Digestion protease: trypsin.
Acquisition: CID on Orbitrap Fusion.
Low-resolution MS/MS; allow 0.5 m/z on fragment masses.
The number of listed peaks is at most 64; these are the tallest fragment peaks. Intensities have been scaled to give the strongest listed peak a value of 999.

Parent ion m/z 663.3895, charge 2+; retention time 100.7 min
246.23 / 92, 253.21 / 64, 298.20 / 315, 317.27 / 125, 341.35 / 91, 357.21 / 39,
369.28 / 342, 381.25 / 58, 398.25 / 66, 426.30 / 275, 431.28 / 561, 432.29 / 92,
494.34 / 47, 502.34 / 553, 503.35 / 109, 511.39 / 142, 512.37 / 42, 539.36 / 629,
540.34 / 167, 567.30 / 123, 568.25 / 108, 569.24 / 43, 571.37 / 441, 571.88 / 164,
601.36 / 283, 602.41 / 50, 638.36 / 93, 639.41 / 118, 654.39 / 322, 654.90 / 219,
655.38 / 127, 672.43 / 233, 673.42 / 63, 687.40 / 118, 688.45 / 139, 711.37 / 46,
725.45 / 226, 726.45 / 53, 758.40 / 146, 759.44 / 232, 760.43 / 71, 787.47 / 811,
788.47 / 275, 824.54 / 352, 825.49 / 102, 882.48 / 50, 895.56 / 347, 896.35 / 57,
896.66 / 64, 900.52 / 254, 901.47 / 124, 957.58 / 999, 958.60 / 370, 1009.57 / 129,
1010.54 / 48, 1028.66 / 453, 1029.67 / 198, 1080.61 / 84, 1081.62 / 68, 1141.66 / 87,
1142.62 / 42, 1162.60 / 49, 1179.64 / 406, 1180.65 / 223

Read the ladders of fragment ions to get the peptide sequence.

The neutral mass of the precursor (m/z 663.3895, 2+) is 1324.764 Da.

y ladder from the C-terminus, baseline water + proton = 19.018:
y2 246.23: +227.21 = tentatively A + R, or K/Q + V, or L/I + N, order unknown
y3 317.27: +71.04 = A
y4 431.28: +114.01 = N
y5 502.34: +71.06 = A
y6 601.36: +99.02 = V
y7 672.43: +71.07 = A
y8 787.47: +115.04 = D
y9 900.52: +113.05 = L/I
y10 957.58: +57.06 = G
y11 1028.66: +71.08 = A
y12 1141.66: +113.00 = L/I
Beyond the last y ion, up to the whole peptide (MH+): 184.11 = tentatively A + L/I, or P + S, order unknown

b series, reading in from the N-terminus, initial value a proton (1.007):
b(n) 298.20: +297.19 = tentatively C(+57.02) + H, order unknown
b(n) 369.28: +71.08 = A
b(n) 426.30: +57.02 = G
b(n) 539.36: +113.06 = L/I
b(n) 725.45: +186.09 = tentatively W, or A + D, or E + G, or S + V, order unknown
b(n) 824.54: +99.09 = V
b(n) 895.56: +71.02 = A
b(n) 1009.57: +114.01 = N
b(n) 1080.61: +71.04 = A
b(n) 1179.64: +99.03 = V
What is left from the last b ion to MH+ less water: 128.12 = K/Q

From these steps alone: [gap 184.11]LAGLDAVANAV(K/Q). I and L are not distinguished.

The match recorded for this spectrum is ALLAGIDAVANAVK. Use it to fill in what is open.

AL accounts for the 184.11 gap (calc. 184.121).
Peptide mass: 1324.771 Da (calculated).

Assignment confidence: 99%
Assignments: 246.23 y2 +VK; 317.27 y3 +A; 431.28 y4 +N; 502.34 y5 +A; 601.36 y6 +V; 672.43 y7 +A; 787.47 y8 +D; 900.52 y9 +I; 957.58 y10 +G; 1028.66 y11 +A; 1141.66 y12 +L; 571.37 y12^2; 298.20 b3 +ALL; 369.28 b4 +A; 426.30 b5 +G; 539.36 b6 +I; 725.45 b8 +DA; 824.54 b9 +V; 895.56 b10 +A; 1009.57 b11 +N; 1080.61 b12 +A; 1179.64 b13 +V; 882.48 y9-H2O; 1162.60 b13-NH3; 341.35 a4; 398.25 a5; 511.39 a6; 432.29 y4+i; 503.35 y5+i; 540.34 b6+i; 602.41 y6+i; 673.42 y7+i; 726.45 b8+i; 788.47 y8+i; 825.49 b9+i; 901.47 y9+i; 958.60 y10+i; 1029.67 y11+i; 1081.62 b12+i; 1142.62 y12+i; 1180.65 b13+i